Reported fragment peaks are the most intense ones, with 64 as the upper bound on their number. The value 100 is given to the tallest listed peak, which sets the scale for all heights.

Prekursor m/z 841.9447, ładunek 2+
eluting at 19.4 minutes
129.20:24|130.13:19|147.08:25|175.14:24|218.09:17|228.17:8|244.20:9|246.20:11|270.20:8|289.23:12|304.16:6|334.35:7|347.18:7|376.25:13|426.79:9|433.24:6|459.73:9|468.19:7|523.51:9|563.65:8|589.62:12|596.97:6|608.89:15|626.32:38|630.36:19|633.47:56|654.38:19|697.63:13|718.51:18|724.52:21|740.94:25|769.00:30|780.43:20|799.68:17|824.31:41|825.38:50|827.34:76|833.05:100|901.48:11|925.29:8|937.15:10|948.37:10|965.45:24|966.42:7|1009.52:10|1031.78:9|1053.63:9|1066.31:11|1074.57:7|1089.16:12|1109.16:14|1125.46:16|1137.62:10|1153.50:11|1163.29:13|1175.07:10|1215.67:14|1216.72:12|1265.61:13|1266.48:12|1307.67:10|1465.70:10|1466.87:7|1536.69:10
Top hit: SSVGHIRDLPTSGSAAK 99%
Formula: C70H119N23O25
Precursor error: +0.1 ppm
Cleavages seen: 9 of 16
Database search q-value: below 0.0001
Residues the ladder does not order: V3-H5, I6-D8, P10-S12
Ion assignments: 147.08: y1 or a2, 175.14: b2, 218.09: y2, 246.20: a3, 289.23: y3, 376.25: y4, 426.79: b8^2, 433.24: y5, 468.19: b5, 626.32: b12^2, 654.38: b13^2, 718.51: y8, 769.00: b16^2, 833.05: p-H2O^2, 965.45: b9, 966.42: b9+i, 1215.67: y12, 1216.72: y12+i, 1307.67: b13, 1465.70: b15, 1466.87: b15+i, 1536.69: b16

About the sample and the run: The proteins underwent trypsin digestion. Acquired on Orbitrap Fusion with HCD. Fragment masses are of low resolution, good to about 0.5 m/z.